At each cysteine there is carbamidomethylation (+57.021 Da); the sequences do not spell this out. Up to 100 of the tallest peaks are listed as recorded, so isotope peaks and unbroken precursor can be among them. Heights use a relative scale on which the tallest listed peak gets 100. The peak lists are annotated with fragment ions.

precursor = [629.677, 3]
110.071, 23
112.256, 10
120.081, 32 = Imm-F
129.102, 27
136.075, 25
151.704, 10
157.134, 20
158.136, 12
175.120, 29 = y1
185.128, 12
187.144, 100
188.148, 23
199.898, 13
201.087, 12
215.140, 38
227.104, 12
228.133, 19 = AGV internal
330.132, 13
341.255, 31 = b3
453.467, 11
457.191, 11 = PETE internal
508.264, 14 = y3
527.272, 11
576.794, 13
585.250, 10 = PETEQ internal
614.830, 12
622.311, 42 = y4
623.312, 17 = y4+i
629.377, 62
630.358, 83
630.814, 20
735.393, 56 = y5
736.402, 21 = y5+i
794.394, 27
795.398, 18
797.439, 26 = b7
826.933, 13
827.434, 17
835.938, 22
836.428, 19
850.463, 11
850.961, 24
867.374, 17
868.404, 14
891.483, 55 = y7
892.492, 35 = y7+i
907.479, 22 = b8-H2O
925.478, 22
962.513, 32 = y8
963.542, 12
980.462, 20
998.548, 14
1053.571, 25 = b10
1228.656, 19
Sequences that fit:
1. KVIPETEQAGVLNWFR (confidence 99%)
PTMs: none
Calculated monoisotopic mass: 1886.0050 Da
Organism: Mus musculus
Order not fixed by the main ion series: K1-I3, P4-E7, W14-F15

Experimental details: Species sampled: Mus musculus. Experimental condition: material: primary myoblasts; genotype: floxed control (Tnf flox); time: 2 days differentiation; extract: cytoplasmic protein fraction. Protease used: trypsin. These are HCD spectra acquired on Orbitrap Exploris 480.